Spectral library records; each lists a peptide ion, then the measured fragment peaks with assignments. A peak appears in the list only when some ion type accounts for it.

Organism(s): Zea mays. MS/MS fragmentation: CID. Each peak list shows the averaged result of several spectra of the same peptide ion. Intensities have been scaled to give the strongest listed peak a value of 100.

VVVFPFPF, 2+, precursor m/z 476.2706
199.142, 23 = b2
219.148, 5 = int(VF-CO)
247.139, 13 = int(VF)
263.134, 100 = y2
298.207, 45 = b3
342.173, 2 = int(PFP)
344.189, 30 = int(VFP)
346.206, 14 = int(VVF)
392.189, 30 = y3-H2O
410.200, 17 = y3
417.281, 20 = a4
443.257, 35 = int(VVFP)
445.272, 35 = b4
489.240, 4 = y4-H2O
491.257, 12 = int(VFPF)
507.250, 27 = y4
514.330, 19 = a5
542.325, 45 = b5
654.316, 24 = y5
661.399, 11 = a6
689.391, 10 = b6
690.383, 3 = b6 13C
753.383, 2 = y6
Estimated probability: 0.99

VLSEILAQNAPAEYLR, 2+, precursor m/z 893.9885
288.196, 34 = y2
429.228, 34 = b4
514.315, 24 = a5
542.309, 78 = b5
637.378, 20 = b6-H2O
655.391, 42 = b6
726.433, 36 = b7
748.388, 100 = y6
819.428, 53 = y7
854.487, 22 = b8
933.471, 66 = y8
1039.564, 28 = b10
1061.521, 64 = y9
1132.559, 80 = y10
1245.643, 36 = y11
Estimated probability: 0.99

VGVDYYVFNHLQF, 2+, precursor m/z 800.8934
256.167, 11 = b3
294.141, 11 = y2
371.186, 44 = b4
378.159, 9 = int(VDY)
399.175, 15 = int(FNH)
435.182, 23 = int(GVDY)
442.155, 22 = int(DYY)
498.239, 9 = int(VFNH)
506.256, 21 = a5
512.258, 14 = int(FNHL)
534.252, 25 = b5
544.282, 16 = y4
654.319, 9 = b11++
658.324, 46 = y5
669.315, 34 = a6
697.313, 36 = b6
718.344, 13 = b12++
718.853, 17 = b12++ 13C
768.385, 8 = a7
791.880, 13 = prec-H2O++
792.385, 15 = prec-NH3++
796.389, 31 = b7
805.395, 100 = y6
904.458, 83 = y7
1050.483, 12 = y8-NH3
1051.504, 9 = y8-NH3 13C
1067.520, 59 = y8
1194.542, 6 = b10
1230.587, 23 = y9
1345.608, 29 = y10
1501.684, 6 = y12
Estimated probability: 0.99

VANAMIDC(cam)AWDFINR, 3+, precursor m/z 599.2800
356.187, 11 = b4
402.238, 15 = y3
487.224, 17 = b5
549.306, 42 = y4
664.332, 100 = y5
850.408, 67 = y6
921.447, 17 = y7
946.396, 8 = b9
1081.471, 9 = y8
1196.498, 9 = y9
Estimated probability: 0.99

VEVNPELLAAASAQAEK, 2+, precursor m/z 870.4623
229.114, 21 = b2
328.181, 25 = b3
414.229, 10 = a4
442.223, 60 = b4
475.244, 11 = y4
539.275, 9 = b5
546.279, 10 = y5
633.312, 34 = y6
649.842, 55 = y13++
651.293, 14 = b6-NH3
668.312, 20 = b6
704.348, 46 = y7
706.862, 26 = y14++
707.364, 27 = y14++ 13C
756.395, 11 = y15++
764.376, 12 = b7-NH3
775.386, 65 = y8
781.398, 36 = b7
846.421, 100 = y9
861.939, 16 = prec-NH3++
894.482, 25 = b8
959.502, 71 = y10
965.520, 15 = b9
1036.556, 11 = b10
1072.588, 18 = y11
1298.682, 51 = y13
Estimated probability: 0.99

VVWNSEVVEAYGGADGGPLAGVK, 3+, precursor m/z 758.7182
581.289, 19 = y13++
584.366, 28 = y6
641.389, 21 = y7
698.408, 59 = y8
797.370, 13 = b7-NH3
813.436, 100 = y9
884.470, 37 = y10
913.465, 26 = b8
941.492, 47 = y11
998.513, 90 = y12
1042.508, 24 = b9
1113.544, 19 = b10
Estimated probability: 0.99